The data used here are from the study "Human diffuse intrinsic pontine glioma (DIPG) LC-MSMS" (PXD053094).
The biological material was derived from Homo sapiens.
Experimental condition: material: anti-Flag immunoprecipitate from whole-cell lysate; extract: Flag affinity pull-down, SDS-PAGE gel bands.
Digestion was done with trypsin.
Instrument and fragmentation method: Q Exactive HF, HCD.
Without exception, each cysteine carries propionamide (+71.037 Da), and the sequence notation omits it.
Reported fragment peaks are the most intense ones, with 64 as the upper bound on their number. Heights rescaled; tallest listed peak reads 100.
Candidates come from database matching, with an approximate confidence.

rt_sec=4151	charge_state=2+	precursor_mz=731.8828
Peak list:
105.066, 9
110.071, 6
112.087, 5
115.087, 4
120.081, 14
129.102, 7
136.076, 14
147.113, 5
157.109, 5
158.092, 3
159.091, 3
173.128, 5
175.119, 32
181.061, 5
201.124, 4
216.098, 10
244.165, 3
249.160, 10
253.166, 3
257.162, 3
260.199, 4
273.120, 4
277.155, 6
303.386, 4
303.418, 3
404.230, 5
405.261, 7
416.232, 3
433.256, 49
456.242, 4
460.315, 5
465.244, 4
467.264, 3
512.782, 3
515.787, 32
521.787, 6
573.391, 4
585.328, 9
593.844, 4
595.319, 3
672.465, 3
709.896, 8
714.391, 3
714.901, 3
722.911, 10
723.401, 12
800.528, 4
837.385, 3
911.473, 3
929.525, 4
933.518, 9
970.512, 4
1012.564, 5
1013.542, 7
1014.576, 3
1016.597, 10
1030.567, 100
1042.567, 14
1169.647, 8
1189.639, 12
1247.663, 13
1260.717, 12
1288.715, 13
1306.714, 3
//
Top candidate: SQGCSEQVLTVLK - high, 90%
Molecular formula: C61H107N17O22S; Precursor mass error: +0.9 ppm; Intensity explained: 12%; Backbone bonds with an ion: 9 of 12; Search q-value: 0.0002; Protein match: DNA-dependent protein kinase catalytic subunit (PRKDC, P78527); Location: 3290-3302; Precursor neutral mass: 1461.751 Da; Order taken from the database: S1-Q2, S5-E6, T10-V11
Peak identities: y1-H2O = 129.102 | y1 = 147.113 | b2 = 216.098 | y2 = 260.199 | b3 = 273.120 | y4 = 460.315 | y5 = 573.391 | y6 = 672.465 | y7 = 800.528 | y9 = 1016.597 | y11 = 1247.663